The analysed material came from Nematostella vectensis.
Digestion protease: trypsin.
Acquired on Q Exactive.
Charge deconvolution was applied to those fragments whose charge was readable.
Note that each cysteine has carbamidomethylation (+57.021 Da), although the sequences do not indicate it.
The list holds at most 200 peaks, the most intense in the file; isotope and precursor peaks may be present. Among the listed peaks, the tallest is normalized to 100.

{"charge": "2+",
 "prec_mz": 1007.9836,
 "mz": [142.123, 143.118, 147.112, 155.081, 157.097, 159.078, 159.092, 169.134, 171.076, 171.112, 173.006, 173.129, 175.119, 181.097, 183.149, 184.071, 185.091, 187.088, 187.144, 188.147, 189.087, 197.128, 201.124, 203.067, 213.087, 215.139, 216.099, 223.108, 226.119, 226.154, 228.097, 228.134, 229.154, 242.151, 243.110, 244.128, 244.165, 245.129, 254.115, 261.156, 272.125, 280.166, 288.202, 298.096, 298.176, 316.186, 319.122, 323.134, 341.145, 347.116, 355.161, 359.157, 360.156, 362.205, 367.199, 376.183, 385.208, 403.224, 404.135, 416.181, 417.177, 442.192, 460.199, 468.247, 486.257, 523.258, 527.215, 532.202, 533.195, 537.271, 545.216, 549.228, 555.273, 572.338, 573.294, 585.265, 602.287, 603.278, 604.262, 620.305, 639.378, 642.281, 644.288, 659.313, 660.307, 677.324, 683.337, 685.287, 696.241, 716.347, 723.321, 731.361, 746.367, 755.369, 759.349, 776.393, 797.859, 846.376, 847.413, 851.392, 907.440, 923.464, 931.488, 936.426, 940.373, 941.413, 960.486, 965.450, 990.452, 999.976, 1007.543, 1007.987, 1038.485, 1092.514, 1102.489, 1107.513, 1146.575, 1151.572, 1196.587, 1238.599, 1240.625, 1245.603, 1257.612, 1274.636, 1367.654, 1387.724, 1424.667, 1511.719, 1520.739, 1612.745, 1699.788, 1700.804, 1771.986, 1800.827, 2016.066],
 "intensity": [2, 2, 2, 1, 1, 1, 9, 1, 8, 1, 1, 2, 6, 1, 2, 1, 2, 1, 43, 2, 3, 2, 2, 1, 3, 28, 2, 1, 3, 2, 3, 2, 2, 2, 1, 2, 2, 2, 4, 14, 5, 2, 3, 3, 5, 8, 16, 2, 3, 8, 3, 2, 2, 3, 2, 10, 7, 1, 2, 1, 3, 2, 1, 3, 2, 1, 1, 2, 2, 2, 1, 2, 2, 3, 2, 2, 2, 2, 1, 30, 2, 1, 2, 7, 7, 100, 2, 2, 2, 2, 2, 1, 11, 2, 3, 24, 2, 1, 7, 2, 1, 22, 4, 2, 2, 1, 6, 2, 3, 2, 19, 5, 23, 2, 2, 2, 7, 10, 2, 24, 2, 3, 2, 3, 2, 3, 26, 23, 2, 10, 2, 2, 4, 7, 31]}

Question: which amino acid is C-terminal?
Lysine, written K.

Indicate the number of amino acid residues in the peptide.
The peptide has 19 residues.

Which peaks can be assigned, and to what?
mz,ion
147.112,y1 +K
261.156,y2 +N
376.183,y3 +D
523.258,y4 +F
620.305,y5 +P
677.324,y6 +G
776.393,y7 +V
923.464,y8 +F
1038.485,y9 +D
1151.572,y10 +L
1238.599,y11 +S
1367.654,y12 +E
1424.667,y13 +G
1511.719,y14 +S
1612.745,y15 +T
1699.788,y16 +S
1800.827,y17 +T
215.139,b2 +TI
316.186,b3 +T
403.224,b4 +S
1092.514,b11
244.128,y2-NH3
359.157,y3-NH3
602.287,y5-H2O
603.278,y5-NH3
659.313,y6-H2O
660.307,y6-NH3
197.128,b2-H2O
298.176,b3-H2O
385.208,b4-H2O
486.257,b5-H2O
573.294,b6-H2O
759.349,b8-H2O
846.376,b9-H2O
187.144,a2
1007.987,parent²⁺
155.081,int. GP
157.097,int. VG
171.076,int. TS-H2O
173.129,int. SL-CO
189.087,int. TS
201.124,int. SL
245.129,int. PF
360.156,int. PFD
417.177,int. GPFD
188.147,a2+i
1700.804,y16+i

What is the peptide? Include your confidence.
TITSTSGESLDFVGPFDNK (near certain)